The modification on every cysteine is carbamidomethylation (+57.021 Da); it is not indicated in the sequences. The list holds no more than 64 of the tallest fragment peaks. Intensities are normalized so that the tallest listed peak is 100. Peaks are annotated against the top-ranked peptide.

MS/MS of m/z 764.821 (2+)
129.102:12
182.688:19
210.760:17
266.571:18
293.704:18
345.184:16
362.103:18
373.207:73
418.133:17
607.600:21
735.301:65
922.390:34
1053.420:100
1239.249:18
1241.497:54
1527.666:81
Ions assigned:
129.10	y1-H2O
345.18	b4
362.10	int MN[Deamidated]D
373.21	y3
922.39	y8
1053.42	y9
1241.50	y11
First choice: SSIGMMN[Deamidated]DMSTPEK
Confidence: 0.80

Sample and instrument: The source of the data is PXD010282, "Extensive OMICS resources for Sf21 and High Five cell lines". Species listed for the study: Spodoptera frugiperda and Trichoplusia ni. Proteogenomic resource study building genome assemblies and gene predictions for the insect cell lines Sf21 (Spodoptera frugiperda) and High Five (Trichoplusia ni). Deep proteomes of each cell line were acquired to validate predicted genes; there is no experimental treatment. Conditions of this sample: strain: High Five; material: cells; extract: tryptic peptides, high pH reversed-phase prefractionated; method: MaxQuant Andromeda peak list, HCD FTMS. Cleavage enzyme: trypsin. Fragment peaks have been charge-reduced to 1+ wherever their charge could be determined.